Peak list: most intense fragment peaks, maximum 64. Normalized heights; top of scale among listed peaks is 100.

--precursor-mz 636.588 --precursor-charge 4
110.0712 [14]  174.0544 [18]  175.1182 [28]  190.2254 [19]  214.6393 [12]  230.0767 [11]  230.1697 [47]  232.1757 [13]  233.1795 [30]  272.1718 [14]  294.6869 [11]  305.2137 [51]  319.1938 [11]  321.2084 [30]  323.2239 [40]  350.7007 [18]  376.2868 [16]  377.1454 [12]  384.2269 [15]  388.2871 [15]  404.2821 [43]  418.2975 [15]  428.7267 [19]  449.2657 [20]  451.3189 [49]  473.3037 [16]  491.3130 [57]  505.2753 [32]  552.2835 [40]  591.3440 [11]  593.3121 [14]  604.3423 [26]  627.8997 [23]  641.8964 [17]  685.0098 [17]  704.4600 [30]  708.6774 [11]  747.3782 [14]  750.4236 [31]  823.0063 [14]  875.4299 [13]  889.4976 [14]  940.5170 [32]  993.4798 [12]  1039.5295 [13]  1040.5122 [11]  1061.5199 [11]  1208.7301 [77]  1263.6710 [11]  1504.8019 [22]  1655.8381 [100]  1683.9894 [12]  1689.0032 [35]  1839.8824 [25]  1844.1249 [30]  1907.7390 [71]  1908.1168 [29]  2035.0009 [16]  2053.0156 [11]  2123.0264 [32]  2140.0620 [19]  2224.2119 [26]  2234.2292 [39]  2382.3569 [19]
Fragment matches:
- y1, 175.1182
- y2, 272.1718
- y3²⁺, 214.6393
- y6²⁺, 384.2269
- y13³⁺, 552.2835
- y17, 2053.0156
- y17³⁺, 685.0098
- y18, 2140.0620
- b1, 404.2821
- b2, 491.3130
- b6, 889.4976
- y6-NH3, 750.4236
- y8-NH3, 1039.5295
- y15-NH3, 1839.8824
- y17-H2O, 2035.0009
- y18-NH3, 2123.0264
- y18-H2O²⁺, 1061.5199
- b2-H2O, 473.3037
- a1, 376.2868
- intact tag, 305.2137
Best match: [+304.2071]-VSPVSDGREQQW[+31.9898]APLERPR (confidence 0.40)
Precursor neutral mass: 2542.323 Da

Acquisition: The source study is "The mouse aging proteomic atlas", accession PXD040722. Material from Mus musculus was analysed. Sample details: strain: C57BL/6J; genotype: wild type; mixed in run: ages 6, 15, 24 and 30 months. Proteolysis was carried out with trypsin. The mass spectrometer was Orbitrap Fusion Lumos.